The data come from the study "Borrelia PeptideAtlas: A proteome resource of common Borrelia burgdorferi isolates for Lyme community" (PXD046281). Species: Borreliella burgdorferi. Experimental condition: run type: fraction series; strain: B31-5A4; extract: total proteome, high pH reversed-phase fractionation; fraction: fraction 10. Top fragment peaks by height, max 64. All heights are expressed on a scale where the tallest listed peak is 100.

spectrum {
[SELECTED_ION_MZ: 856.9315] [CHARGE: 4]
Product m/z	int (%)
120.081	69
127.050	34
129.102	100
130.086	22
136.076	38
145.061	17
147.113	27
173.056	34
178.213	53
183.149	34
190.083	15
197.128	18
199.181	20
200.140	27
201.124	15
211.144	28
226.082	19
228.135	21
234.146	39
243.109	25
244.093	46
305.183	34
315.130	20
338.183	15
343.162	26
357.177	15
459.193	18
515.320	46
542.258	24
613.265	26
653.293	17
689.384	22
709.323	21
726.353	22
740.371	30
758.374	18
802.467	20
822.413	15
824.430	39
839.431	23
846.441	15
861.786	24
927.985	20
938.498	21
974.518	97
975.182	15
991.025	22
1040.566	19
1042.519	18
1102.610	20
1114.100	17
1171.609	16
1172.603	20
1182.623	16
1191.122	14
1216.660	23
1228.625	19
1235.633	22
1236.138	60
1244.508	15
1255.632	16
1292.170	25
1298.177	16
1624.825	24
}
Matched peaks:
* 147.113 = y1 +K
* 234.146 = y2 +S
* 305.183 = y3 +A
* 515.320 = y5 +PI
* 689.384 = y7 +SS
* 802.467 = y8 +I
* 974.518 = y10 +GD
* 1102.610 = y11 +K
* 1216.660 = y12 +N
* 1624.825 = y15 +FNF
* 991.025 = y18++ +KEV
* 1040.566 = y19++ +V
* 1114.100 = y20++ +F
* 1171.609 = y21++ +D
* 1235.633 = y23++ +GA
* 1292.170 = y24++ +L
* 861.786 = y24+++
* 173.056 = b2 +GD
* 129.102 = y1-H2O
* 130.086 = y1-NH3
* 201.124 = y4-NH3++
* 145.061 = a2
* 244.093 = internal GAD
* 315.130 = internal QN(deam)A
* 357.177 = internal LGAD
* 120.081 = imm F
* 1236.138 = y23++ isotope
Candidates, best first:
- GDQN(deam)AQNLLGADFVKEVFNFNKGDISSPIASK (prob. 40%)
- GDQNAQN(deam)LLGADFVKEVFNFNKGDISSPIASK (prob. 30%)
- GDQNAQ(deam)NLLGADFVKEVFNFNKGDISSPIASK (prob. 15%)
- GDQ(deam)NAQNLLGADFVKEVFNFNKGDISSPIASK (prob. 10%)
Measured neutral mass: 3423.697 Da